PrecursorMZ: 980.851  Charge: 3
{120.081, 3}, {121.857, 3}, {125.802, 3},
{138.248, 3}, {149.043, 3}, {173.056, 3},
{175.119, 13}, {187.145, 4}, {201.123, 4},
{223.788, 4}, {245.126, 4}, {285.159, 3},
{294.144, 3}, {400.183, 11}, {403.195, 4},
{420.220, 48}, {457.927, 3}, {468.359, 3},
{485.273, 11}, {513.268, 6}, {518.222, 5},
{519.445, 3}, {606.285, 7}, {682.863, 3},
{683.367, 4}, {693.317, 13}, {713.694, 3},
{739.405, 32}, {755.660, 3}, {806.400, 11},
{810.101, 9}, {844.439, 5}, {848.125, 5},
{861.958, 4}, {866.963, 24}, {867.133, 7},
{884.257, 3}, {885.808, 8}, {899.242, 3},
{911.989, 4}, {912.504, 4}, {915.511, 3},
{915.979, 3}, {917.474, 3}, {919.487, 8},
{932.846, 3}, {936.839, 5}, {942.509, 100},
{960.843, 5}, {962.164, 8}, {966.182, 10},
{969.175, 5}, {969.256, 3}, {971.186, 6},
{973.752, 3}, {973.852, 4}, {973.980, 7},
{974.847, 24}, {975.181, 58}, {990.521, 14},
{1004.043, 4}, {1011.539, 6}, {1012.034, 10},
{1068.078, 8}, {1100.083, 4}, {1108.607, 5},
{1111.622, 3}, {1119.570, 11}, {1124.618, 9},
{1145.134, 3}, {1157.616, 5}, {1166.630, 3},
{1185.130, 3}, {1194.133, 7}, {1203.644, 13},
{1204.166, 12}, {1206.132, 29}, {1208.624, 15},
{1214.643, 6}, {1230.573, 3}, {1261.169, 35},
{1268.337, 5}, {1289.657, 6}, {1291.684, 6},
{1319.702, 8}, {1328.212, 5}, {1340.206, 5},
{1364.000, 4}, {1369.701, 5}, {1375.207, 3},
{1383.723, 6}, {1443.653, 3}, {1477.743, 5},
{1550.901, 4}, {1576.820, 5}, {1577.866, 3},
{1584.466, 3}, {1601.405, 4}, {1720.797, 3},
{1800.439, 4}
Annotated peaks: {"y1 +R": 175.12, "y4 +SAS": 420.22, "y6 +AD": 606.29, "y7 +S": 693.32, "y8 +L": 806.40, "y9 +L": 919.49, "y10 +A": 990.52, "y11 +E": 1119.57, "y13 +AV": 1289.66, "y15 +TS": 1477.74, "y16 +V": 1576.82, "y17²⁺ +R": 866.96, "y21²⁺": 1108.61, "y23²⁺ +PD": 1214.64, "y26²⁺ +GGL": 1328.21, "y26³⁺": 885.81, "y28³⁺ +GL": 942.51, "b2 +DG": 173.06, "b5 +LGG": 400.18, "b6 +L": 513.27, "b12": 1208.62, "b13²⁺ +R": 682.86, "b17²⁺": 861.96, "b20²⁺ +VEA": 1011.54, "b21²⁺ +L": 1068.08, "b22²⁺ +L": 1124.62, "b24²⁺ +SA": 1203.64, "b25²⁺ +D": 1261.17, "b27²⁺ +SA": 1340.21, "b28²⁺ +S": 1383.72, "y2-NH3": 245.13, "y4-NH3": 403.20, "y5-NH3": 518.22, "y21-NH3²⁺": 1100.08, "y22-NH3²⁺": 1157.62, "y23-NH3²⁺": 1206.13, "y26-NH3²⁺": 1319.70, "b28-NH3²⁺": 1375.21, "a6": 485.27, "parent-H2O³⁺": 974.85, "parent-NH3³⁺": 975.18, "VT internal": 201.12, "b13²⁺ 13C": 683.37, "b20²⁺ 13C": 1012.03}
Best match: DGLGGLPDIVRDRVTSAVEALLSADSASR
Posterior probability: 99%
Alternative assignments: n/a
PTMs: none
Elemental formula: C123H210N38O45
Share of listed intensity explained: 69%
Source protein: Ubiquitin carboxyl-terminal hydrolase 5 (USP5, P45974)
Protein positions: 134-162
Organism: Homo sapiens
Measured neutral mass: 2939.531 Da
Order not fixed by the main ion series: P7-D8, I9-D12, T15-S16, S26-A27

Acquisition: The biological source of the sample is Homo sapiens. Experimental condition: clinical group: histologically normal; time: adult; material: natural killer cells; extract: basic reversed-phase peptide fractionation; method: basic reversed-phase fractionation, LTQ Orbitrap Elite; fraction: 02. The proteins had been digested by trypsin. Precursors were fragmented using HCD.